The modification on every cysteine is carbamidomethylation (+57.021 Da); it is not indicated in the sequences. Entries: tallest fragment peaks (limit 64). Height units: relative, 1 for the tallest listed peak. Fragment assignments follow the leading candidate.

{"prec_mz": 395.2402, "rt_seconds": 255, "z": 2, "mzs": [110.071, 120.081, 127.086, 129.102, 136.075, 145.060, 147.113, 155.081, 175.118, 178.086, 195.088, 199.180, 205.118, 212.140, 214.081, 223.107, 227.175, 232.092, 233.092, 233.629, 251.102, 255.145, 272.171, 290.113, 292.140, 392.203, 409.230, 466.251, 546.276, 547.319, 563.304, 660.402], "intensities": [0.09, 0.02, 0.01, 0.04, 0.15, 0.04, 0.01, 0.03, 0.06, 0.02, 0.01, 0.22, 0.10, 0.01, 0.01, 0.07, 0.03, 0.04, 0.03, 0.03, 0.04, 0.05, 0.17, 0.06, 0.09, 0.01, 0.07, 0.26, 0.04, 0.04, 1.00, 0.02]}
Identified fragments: 110.07: imm(H), 127.09: internal PG-CO, 155.08: internal PG, 175.12: y1, 195.09: internal GH, 199.18: a2, 227.18: b2, 233.63: y4(2+), 255.15: y2-NH3, 272.17: y2, 292.14: internal PGH, 392.20: y3-NH3, 409.23: y3, 466.25: y4, 546.28: y5-NH3, 563.30: y5
Proposed sequence: LLPGHPR (99%)
Elemental formula: C36H60N12O8
Mass error: +0.2 ppm
Bonds covered: 5 of 6
Neutral mass: 788.466 Da
Order not fixed by the main ion series: none

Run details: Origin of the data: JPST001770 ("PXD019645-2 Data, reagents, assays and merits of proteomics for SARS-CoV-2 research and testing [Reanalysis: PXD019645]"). The digestion used trypsin. Measurements were performed with Orbitrap Fusion Lumos as the instrument.